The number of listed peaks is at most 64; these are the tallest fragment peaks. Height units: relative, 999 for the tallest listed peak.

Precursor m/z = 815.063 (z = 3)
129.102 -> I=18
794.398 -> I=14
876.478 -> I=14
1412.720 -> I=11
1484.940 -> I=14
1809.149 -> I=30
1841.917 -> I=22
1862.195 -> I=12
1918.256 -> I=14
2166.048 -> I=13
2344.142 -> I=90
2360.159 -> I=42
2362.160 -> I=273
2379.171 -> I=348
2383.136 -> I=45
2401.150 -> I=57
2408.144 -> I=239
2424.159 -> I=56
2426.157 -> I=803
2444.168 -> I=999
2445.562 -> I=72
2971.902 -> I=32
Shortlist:
1. GPGKM(ox)DSRGEHRQDRRERPY | possible
Precursor neutral mass: 2442.167 Da
Peak assignments:
m/z 876.48: y6
m/z 1412.72: y10
m/z 1841.92: y14

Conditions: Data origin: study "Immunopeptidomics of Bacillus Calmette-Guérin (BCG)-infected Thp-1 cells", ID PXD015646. Experimental condition: organism: Homo sapiens infected with Mycobacterium bovis BCG; strain: THP-1; material: macrophage-like cells (PMA-differentiated); treatment: infection with BCG-GFP; extract: HLA class I-bound peptides (W6/32 immunoprecipitation); fraction: pooled odd HPLC fractions. No enzymatic digestion preceded the measurement of these peptides. The instrument used was Orbitrap Fusion Lumos.